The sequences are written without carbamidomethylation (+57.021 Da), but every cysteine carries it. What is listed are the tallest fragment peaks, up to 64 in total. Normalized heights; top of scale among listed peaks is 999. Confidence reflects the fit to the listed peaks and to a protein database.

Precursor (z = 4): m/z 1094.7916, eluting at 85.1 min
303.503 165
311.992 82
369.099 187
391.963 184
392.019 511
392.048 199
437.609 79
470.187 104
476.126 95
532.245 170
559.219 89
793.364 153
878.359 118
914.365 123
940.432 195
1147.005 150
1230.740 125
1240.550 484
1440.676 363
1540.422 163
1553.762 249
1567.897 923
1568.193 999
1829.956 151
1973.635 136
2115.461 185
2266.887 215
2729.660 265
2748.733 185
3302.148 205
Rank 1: LDYGPPTPPLNVTASVSPSFAEPEDQIITVNWFESETATR
Estimated confidence: 0.60
Observed mass: 4375.137 Da
Peak assignments: 1240.55 (y10), 1440.68 (y12), 1553.76 (y13), 940.43 (y8), 793.36 (y7)

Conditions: Material from Schistosoma mansoni was analysed. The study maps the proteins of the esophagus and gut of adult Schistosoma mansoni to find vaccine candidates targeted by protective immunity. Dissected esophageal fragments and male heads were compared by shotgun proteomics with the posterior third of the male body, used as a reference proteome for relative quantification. Experimental condition: material: esophageal fragment; time: adult, 45 days after mouse infection. Digestion of the proteins employed trypsin.